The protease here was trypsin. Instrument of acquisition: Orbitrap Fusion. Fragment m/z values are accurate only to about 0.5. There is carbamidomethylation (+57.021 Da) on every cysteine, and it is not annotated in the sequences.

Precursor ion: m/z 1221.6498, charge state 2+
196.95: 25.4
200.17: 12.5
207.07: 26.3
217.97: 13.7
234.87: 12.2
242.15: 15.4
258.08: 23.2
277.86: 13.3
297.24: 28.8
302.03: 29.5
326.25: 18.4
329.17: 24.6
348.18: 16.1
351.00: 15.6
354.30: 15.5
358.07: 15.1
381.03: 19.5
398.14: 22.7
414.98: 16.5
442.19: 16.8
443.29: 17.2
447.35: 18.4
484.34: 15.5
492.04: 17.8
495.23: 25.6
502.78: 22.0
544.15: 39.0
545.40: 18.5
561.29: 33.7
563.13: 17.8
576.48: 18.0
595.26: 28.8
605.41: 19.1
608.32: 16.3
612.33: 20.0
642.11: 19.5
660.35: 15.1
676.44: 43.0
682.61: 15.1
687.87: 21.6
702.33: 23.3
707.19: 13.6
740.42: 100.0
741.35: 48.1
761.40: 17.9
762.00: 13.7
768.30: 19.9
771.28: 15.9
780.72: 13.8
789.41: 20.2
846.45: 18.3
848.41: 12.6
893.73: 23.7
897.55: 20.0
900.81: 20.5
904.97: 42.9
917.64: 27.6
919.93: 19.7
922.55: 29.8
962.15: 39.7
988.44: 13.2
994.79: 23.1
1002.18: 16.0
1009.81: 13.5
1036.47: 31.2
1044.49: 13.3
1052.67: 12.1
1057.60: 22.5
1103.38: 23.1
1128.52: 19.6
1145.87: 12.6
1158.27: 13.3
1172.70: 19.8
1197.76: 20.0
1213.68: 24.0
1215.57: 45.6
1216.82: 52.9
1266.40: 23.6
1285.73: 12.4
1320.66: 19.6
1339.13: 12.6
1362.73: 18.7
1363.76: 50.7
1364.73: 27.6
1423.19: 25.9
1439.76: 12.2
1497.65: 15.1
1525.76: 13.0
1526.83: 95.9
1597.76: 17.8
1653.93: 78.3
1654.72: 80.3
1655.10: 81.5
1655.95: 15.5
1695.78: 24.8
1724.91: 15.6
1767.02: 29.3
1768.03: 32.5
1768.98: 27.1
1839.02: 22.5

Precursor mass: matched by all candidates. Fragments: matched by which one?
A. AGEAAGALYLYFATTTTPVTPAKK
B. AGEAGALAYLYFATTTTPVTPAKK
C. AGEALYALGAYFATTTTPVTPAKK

Answer: C
Compare the matched b and y ions: 11 for A, 11 for B and 19 for C.

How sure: 99%
Peak labels:
- y4, 443.29
- y5 +T, 544.15
- y7 +PV, 740.42
- y12, 1215.57
- y13 +F, 1362.73
- y14 +Y, 1525.76
- y16 +GA, 1653.93
- y17 +L, 1767.02
- y20++ +LYA, 1057.60
- b3 +AGE, 258.08
- b4 +A, 329.17
- b5 +L, 442.19
- b6 +Y, 605.41
- b7 +A, 676.44
- b8 +L, 789.41
- b9 +G, 846.45
- b10 +A, 917.64
- y12-H2O, 1197.76
- a8, 761.40
- a11, 1052.67
- y7 M+1, 741.35
- y17 M+1, 1768.03